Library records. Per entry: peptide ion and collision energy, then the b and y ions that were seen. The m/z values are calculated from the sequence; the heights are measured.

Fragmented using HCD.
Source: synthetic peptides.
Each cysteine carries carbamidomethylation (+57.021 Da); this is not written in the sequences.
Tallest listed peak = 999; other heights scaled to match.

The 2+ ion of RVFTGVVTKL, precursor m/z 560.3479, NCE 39
1. mass_to_charge: 132.1019; rel_int: 253; ann: y1
2. mass_to_charge: 256.1768; rel_int: 22; ann: b2
3. mass_to_charge: 260.1969; rel_int: 330; ann: y2
4. mass_to_charge: 361.2445; rel_int: 82; ann: y3
5. mass_to_charge: 403.2452; rel_int: 45; ann: b3
6. mass_to_charge: 430.7531; rel_int: 31; ann: b8++
7. mass_to_charge: 504.2929; rel_int: 38; ann: b4
8. mass_to_charge: 561.3143; rel_int: 500; ann: b5
9. mass_to_charge: 660.3828; rel_int: 999; ann: b6
10. mass_to_charge: 759.4512; rel_int: 587; ann: b7
11. mass_to_charge: 860.4988; rel_int: 320; ann: b8
12. mass_to_charge: 988.5938; rel_int: 30; ann: b9

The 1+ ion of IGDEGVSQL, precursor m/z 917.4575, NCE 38
1. mass_to_charge: 132.1019; rel_int: 29; ann: y1
2. mass_to_charge: 171.1128; rel_int: 156; ann: b2
3. mass_to_charge: 260.1605; rel_int: 98; ann: y2
4. mass_to_charge: 286.1397; rel_int: 999; ann: b3
5. mass_to_charge: 347.1925; rel_int: 94; ann: y3
6. mass_to_charge: 415.1823; rel_int: 129; ann: b4
7. mass_to_charge: 472.2038; rel_int: 169; ann: b5
8. mass_to_charge: 571.2722; rel_int: 45; ann: b6
9. mass_to_charge: 658.3043; rel_int: 34; ann: b7

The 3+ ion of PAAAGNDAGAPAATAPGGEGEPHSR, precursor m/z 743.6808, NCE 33
1. mass_to_charge: 169.0972; rel_int: 175; ann: b2
2. mass_to_charge: 175.1190; rel_int: 28; ann: y1
3. mass_to_charge: 240.1343; rel_int: 188; ann: b3
4. mass_to_charge: 248.6350; rel_int: 20; ann: y4++
5. mass_to_charge: 262.1510; rel_int: 35; ann: y2
6. mass_to_charge: 311.1714; rel_int: 56; ann: b4
7. mass_to_charge: 313.1562; rel_int: 19; ann: y5++
8. mass_to_charge: 368.1928; rel_int: 28; ann: b5
9. mass_to_charge: 434.6990; rel_int: 21; ann: y8++
10. mass_to_charge: 463.2097; rel_int: 36; ann: y9++
11. mass_to_charge: 482.2358; rel_int: 27; ann: b6
12. mass_to_charge: 496.2627; rel_int: 305; ann: y4
13. mass_to_charge: 511.7361; rel_int: 700; ann: y10++
14. mass_to_charge: 547.2547; rel_int: 64; ann: y11++
15. mass_to_charge: 597.2627; rel_int: 64; ann: b7
16. mass_to_charge: 625.3052; rel_int: 30; ann: y5
17. mass_to_charge: 633.2971; rel_int: 9; ann: y13++
18. mass_to_charge: 668.2998; rel_int: 37; ann: b8
19. mass_to_charge: 682.3267; rel_int: 143; ann: y6
20. mass_to_charge: 717.3420; rel_int: 43; ann: y15++
21. mass_to_charge: 725.3213; rel_int: 104; ann: b9
22. mass_to_charge: 796.3584; rel_int: 494; ann: b10
23. mass_to_charge: 811.3693; rel_int: 40; ann: y7
24. mass_to_charge: 868.3907; rel_int: 90; ann: y8
25. mass_to_charge: 925.4122; rel_int: 219; ann: y9
26. mass_to_charge: 964.4483; rel_int: 123; ann: b12
27. mass_to_charge: 1022.4650; rel_int: 999; ann: y10
28. mass_to_charge: 1035.4854; rel_int: 53; ann: b13
29. mass_to_charge: 1093.5021; rel_int: 78; ann: y11
30. mass_to_charge: 1136.5331; rel_int: 16; ann: b14
31. mass_to_charge: 1194.5498; rel_int: 65; ann: y12
32. mass_to_charge: 1207.5702; rel_int: 21; ann: b15
33. mass_to_charge: 1265.5869; rel_int: 19; ann: y13
34. mass_to_charge: 1336.6240; rel_int: 14; ann: y14
35. mass_to_charge: 1433.6768; rel_int: 28; ann: y15

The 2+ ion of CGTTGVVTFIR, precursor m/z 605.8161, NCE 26
1. mass_to_charge: 175.1190; rel_int: 106; ann: y1
2. mass_to_charge: 218.0594; rel_int: 360; ann: b2
3. mass_to_charge: 288.2030; rel_int: 80; ann: y2
4. mass_to_charge: 319.1071; rel_int: 566; ann: b3
5. mass_to_charge: 420.1548; rel_int: 93; ann: b4
6. mass_to_charge: 435.2714; rel_int: 151; ann: y3
7. mass_to_charge: 446.7662; rel_int: 18; ann: y8++
8. mass_to_charge: 477.1762; rel_int: 57; ann: b5
9. mass_to_charge: 497.2900; rel_int: 11; ann: y9++
10. mass_to_charge: 536.3191; rel_int: 459; ann: y4
11. mass_to_charge: 576.2446; rel_int: 104; ann: b6
12. mass_to_charge: 635.3875; rel_int: 819; ann: y5
13. mass_to_charge: 675.3130; rel_int: 61; ann: b7
14. mass_to_charge: 734.4559; rel_int: 318; ann: y6
15. mass_to_charge: 776.3607; rel_int: 20; ann: b8
16. mass_to_charge: 791.4774; rel_int: 999; ann: y7
17. mass_to_charge: 892.5251; rel_int: 803; ann: y8
18. mass_to_charge: 923.4291; rel_int: 6; ann: b9
19. mass_to_charge: 993.5728; rel_int: 367; ann: y9
20. mass_to_charge: 1036.5132; rel_int: 9; ann: b10
21. mass_to_charge: 1050.5942; rel_int: 145; ann: y10